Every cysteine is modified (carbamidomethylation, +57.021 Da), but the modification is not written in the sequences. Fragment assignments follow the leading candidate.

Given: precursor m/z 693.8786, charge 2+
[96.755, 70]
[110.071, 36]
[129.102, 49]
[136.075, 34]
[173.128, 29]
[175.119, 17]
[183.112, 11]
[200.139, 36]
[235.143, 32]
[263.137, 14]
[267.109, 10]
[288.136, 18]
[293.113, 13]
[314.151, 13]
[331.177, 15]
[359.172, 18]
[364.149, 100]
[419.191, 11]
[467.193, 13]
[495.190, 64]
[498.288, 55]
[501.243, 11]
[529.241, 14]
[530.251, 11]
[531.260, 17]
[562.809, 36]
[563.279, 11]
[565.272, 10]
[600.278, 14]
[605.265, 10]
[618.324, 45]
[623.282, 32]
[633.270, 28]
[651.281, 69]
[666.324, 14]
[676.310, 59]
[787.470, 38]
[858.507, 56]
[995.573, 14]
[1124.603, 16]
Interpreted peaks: y1 at 175.119, y7 at 787.470, y8 at 858.507, y9 at 995.573, y9^2+ at 498.288, y10 at 1124.603, y10^2+ at 562.809, b2 at 263.137, b4 at 529.241, b5 at 600.278, a2 at 235.143, a4 at 501.243, Imm-H at 110.071, Imm-Y at 136.075
Ranked matches: {"YVEHASAVNIKR": 0.90}
PTMs: none
Chemical formula: C61H99N19O18
Calculated monoisotopic mass: 1385.7415 Da
Backbone bonds with an ion: 5 of 11
Precursor neutral mass: 1385.743 Da
Residues the ladder does not order: Y1-V2, S6-K11

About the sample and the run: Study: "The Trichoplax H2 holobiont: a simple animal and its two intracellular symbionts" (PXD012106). Sample source (organism): Trichoplax sp. H2. Sample conditions: material: whole animals. The peptides come from proteins digested with trypsin. Instrument: Q Exactive (fragmentation by HCD).